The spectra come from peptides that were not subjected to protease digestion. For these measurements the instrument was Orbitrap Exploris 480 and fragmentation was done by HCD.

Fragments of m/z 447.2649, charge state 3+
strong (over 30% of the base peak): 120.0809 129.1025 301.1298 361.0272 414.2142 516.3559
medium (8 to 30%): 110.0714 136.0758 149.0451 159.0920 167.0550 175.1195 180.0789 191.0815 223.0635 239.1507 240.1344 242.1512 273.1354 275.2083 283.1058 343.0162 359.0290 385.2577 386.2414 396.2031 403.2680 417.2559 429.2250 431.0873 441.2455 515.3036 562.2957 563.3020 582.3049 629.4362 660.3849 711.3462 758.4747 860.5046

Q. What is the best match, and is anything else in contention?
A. HYLPAEILQKK - almost certain

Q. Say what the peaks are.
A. 414.2142 [b3]; 129.1025 [y1-H2O]; 516.3559 [y4]; 301.1298 [b2]; 396.2031 [b3-H2O]; 711.3462 [b6]; 110.0714 [immonium H]; 582.3049 [b5]; 629.4362 [y5]; 275.2083 [y2]; 136.0758 [immonium Y]; 758.4747 [y6]; 385.2577 [y3-H2O]; 403.2680 [y3]; 386.2414 [y3-NH3]; 242.1512 [internal LQ]; 273.1354 [a2]

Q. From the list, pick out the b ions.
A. b2, b3, b5 and b6.

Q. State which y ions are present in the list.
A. y2, y3, y4, y5 and y6.